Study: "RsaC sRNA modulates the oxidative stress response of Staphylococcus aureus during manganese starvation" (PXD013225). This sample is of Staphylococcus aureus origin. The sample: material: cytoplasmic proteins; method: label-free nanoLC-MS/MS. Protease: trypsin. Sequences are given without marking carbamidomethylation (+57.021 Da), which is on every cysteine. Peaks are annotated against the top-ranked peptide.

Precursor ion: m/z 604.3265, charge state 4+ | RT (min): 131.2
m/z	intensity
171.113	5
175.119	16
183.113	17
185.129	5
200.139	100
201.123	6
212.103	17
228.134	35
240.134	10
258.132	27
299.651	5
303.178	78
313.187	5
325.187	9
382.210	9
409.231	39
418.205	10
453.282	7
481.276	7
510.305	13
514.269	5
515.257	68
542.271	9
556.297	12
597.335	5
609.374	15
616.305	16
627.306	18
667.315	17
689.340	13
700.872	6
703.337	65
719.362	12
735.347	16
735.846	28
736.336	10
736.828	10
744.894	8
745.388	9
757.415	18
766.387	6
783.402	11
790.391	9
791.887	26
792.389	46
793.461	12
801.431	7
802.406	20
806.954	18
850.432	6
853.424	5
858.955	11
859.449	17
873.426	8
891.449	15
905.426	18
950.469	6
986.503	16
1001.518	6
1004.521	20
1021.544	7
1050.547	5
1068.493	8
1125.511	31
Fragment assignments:
175.119 y1 +R
303.178 y2 +Q
418.205 y3 +D
515.257 y4 +P
258.132 y4++
616.305 y5 +T
703.337 y6 +S
802.406 y7 +V
171.113 b2 +IG
542.271 b5 +AYH
689.340 b6 +F
790.391 b7 +T
1004.521 b9 +TI
757.415 b14++
806.954 b15++ +V
299.651 y5-H2O++
873.426 b8-H2O
986.503 b9-H2O
325.187 internal PNL
382.210 internal PNLG
453.282 internal IKPN
481.276 internal PNLGV
What it could be:
  IGAYHFTTIKPNLGVVSTPDQR: 99%
Mods: none
Chemical formula: C109H172N30O32
Calculated monoisotopic mass: 2413.2754 Da
Share of listed intensity explained: 41%
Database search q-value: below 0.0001
Protein: GTPase Obg (obg, Q99TK9)
Protein positions: 185-206
Species: Staphylococcus aureus
Measured neutral mass: 2413.277 Da
Likely co-fragmented peptide: NIISEKGYGEYFPHR (3+, m/z 603.97): b2 228.134, y3 409.231, y4 556.297, y5 719.362, y7 905.426, y8 1068.493, y9 1125.511